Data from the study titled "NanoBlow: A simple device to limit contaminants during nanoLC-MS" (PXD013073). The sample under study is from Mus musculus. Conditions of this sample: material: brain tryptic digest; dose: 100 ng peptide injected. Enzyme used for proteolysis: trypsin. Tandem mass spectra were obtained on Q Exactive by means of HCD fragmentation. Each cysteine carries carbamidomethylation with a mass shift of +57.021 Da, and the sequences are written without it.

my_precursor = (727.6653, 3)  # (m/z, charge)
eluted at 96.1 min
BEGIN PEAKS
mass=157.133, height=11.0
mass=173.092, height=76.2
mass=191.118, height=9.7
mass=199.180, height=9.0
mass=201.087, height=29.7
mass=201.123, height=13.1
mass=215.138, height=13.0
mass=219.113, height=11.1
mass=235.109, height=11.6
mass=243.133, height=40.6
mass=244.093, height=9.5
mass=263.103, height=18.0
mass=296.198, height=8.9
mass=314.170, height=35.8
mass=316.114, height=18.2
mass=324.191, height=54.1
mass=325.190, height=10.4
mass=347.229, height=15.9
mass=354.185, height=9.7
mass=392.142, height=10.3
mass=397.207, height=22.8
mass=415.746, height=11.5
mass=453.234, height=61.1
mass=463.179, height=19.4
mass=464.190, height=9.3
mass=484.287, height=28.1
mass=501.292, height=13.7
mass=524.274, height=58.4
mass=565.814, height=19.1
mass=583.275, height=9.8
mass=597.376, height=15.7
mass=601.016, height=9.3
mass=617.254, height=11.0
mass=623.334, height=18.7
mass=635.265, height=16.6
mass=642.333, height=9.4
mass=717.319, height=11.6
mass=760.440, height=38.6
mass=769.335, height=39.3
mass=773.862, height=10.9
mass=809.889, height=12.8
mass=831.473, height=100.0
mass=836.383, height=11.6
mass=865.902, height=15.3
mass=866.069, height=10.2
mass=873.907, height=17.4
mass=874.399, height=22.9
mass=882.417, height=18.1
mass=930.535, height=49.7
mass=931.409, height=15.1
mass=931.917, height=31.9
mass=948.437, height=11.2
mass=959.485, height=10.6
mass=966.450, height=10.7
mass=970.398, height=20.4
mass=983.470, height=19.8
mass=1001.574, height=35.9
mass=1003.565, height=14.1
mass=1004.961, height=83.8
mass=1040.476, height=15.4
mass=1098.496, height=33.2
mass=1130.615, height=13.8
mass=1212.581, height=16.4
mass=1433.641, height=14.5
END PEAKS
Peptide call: TAFDEAIAELDTLNEESYK plus a sodium ion in place of a proton (+21.982 Da), site not determined (fairly confident)
Protein match: 14-3-3 protein beta/alpha (Ywhab, Q9CQV8); Position in protein: 196-214; Protein's organism: Mus musculus; Measured neutral mass: 2179.974 Da
Marked peaks:
BEGIN PEAKS
mass=157.133, height=11.0 (unknown)
mass=173.092, height=76.2 (b2)
mass=191.118, height=9.7 (unknown)
mass=199.180, height=9.0 (unknown)
mass=201.087, height=29.7 (unknown)
mass=201.123, height=13.1 (unknown)
mass=215.138, height=13.0 (unknown)
mass=219.113, height=11.1 (unknown)
mass=235.109, height=11.6 (unknown)
mass=243.133, height=40.6 (unknown)
mass=244.093, height=9.5 (unknown)
mass=263.103, height=18.0 (unknown)
mass=296.198, height=8.9 (unknown)
mass=314.170, height=35.8 (internal EAI)
mass=316.114, height=18.2 (internal DEA)
mass=324.191, height=54.1 (unknown)
mass=325.190, height=10.4 (unknown)
mass=347.229, height=15.9 (unknown)
mass=354.185, height=9.7 (unknown)
mass=392.142, height=10.3 (internal FDE)
mass=397.207, height=22.8 (y3)
mass=415.746, height=11.5 (unknown)
mass=453.234, height=61.1 (unknown)
mass=463.179, height=19.4 (internal AFDE)
mass=464.190, height=9.3 (unknown)
mass=484.287, height=28.1 (unknown)
mass=501.292, height=13.7 (unknown)
mass=524.274, height=58.4 (unknown)
mass=565.814, height=19.1 (unknown)
mass=583.275, height=9.8 (unknown)
mass=597.376, height=15.7 (unknown)
mass=601.016, height=9.3 (unknown)
mass=617.254, height=11.0 (b6-H2O)
mass=623.334, height=18.7 (unknown)
mass=635.265, height=16.6 (b6)
mass=642.333, height=9.4 (unknown)
mass=717.319, height=11.6 (y12^2)
mass=760.440, height=38.6 (unknown)
mass=769.335, height=39.3 (y6)
mass=773.862, height=10.9 (y13^2)
mass=809.889, height=12.8 (unknown)
mass=831.473, height=100.0 (unknown)
mass=836.383, height=11.6 (unknown)
mass=865.902, height=15.3 (unknown)
mass=866.069, height=10.2 (unknown)
mass=873.907, height=17.4 (y15^2)
mass=874.399, height=22.9 (unknown)
mass=882.417, height=18.1 (y7)
mass=930.535, height=49.7 (unknown)
mass=931.409, height=15.1 (y16^2)
mass=931.917, height=31.9 (y16^2 isotope)
mass=948.437, height=11.2 (unknown)
mass=959.485, height=10.6 (unknown)
mass=966.450, height=10.7 (y8-NH3)
mass=970.398, height=20.4 (b9)
mass=983.470, height=19.8 (y8)
mass=1001.574, height=35.9 (unknown)
mass=1003.565, height=14.1 (unknown)
mass=1004.961, height=83.8 (y17^2)
mass=1040.476, height=15.4 (y18^2)
mass=1098.496, height=33.2 (y9)
mass=1130.615, height=13.8 (unknown)
mass=1212.581, height=16.4 (unknown)
mass=1433.641, height=14.5 (y12)
END PEAKS